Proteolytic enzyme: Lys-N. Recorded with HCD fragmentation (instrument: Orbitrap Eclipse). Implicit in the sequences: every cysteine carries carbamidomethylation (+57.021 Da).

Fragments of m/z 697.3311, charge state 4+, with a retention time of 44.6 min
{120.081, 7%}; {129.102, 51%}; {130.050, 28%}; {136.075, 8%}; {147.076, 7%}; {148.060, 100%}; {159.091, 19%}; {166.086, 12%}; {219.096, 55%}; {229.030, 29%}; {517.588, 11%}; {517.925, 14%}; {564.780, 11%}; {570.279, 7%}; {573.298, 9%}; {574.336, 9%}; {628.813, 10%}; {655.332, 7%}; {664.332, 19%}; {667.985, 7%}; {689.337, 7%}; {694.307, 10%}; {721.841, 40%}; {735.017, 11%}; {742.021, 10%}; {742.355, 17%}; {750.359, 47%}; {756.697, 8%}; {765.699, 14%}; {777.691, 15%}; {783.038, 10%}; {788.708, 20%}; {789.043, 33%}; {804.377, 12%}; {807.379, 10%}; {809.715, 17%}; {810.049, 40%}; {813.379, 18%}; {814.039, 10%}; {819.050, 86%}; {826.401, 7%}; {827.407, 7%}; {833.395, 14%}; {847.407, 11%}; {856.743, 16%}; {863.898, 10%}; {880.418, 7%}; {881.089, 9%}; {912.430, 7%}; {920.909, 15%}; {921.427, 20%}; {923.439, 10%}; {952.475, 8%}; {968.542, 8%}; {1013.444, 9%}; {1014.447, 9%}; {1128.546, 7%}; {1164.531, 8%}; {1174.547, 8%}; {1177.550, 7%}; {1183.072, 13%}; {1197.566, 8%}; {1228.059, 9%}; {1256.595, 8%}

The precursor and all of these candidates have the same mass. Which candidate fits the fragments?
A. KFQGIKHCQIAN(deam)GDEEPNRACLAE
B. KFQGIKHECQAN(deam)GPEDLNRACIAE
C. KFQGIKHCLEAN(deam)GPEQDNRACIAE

The peptide is KFQGIKHECQAN(deam)GPEDLNRACIAE (B). Matched b and y ions by option: 10 for A, 18 for B and 10 for C.

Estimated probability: 0.98
Assigned peaks: 148.060: y(1), 219.096: y(2), 833.395: y(7), 574.336: b(5), 968.542: b(8), 1128.546: b(9), 564.780: b(9)++, 628.813: b(10)++, 664.332: b(11)++, 721.841: b(12)++, 750.359: b(13)++, 920.909: b(16)++, 742.021: b(19)+++, 765.699: b(20)+++, 1228.059: b(21)++, 819.050: b(21)+++, 856.743: b(22)+++, 880.418: b(23)+++, 130.050: y(1)-H2O, 655.332: b(11)-H2O++, 120.081: immonium F, 742.355: b(19)+++ M+1